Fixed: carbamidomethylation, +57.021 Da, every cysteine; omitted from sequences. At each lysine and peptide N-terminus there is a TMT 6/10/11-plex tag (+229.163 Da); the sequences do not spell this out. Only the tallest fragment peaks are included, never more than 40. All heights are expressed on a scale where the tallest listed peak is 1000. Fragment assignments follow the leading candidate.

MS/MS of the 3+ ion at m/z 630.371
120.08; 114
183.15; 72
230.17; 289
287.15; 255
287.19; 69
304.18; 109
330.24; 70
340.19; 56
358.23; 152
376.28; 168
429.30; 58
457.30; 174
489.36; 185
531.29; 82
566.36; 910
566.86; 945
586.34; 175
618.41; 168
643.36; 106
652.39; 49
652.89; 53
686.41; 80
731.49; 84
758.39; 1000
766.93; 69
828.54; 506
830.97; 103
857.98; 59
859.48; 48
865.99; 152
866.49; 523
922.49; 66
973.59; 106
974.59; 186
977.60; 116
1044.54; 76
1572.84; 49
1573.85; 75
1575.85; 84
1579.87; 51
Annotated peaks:
376.28 y1 +K
489.36 y2 +L
618.41 y3 +E
731.49 y4 +L
828.54 y5 +P
566.36 y7++ +FR
652.39 y9++ +GD
287.19 b1 +G
358.23 b2 +A
457.30 b3 +V
586.34 b4 +E
643.36 b5 +G
758.39 b6 +D
531.29 b8++ +FR
1044.54 b8-NH3
330.24 a2
429.30 a3
304.18 FR internal
340.19 PLE internal
120.08 immonium F
230.17 intact tag
566.86 y7++ isotope
652.89 y9++ isotope
ID: GAVEGDFRPLELK
Est. probability: 0.99
Theoretical neutral mass: 1888.0824 Da | Explained intensity: 73% | Bonds covered: 11 of 12 | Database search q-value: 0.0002 | Observed mass: 1888.091 Da

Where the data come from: Sampled organism(s): Desulfitobacterium hafniense DCB-2. Peptides were produced with trypsin as the protease. Mass spectrometer Orbitrap Fusion Lumos, fragmentation HCD.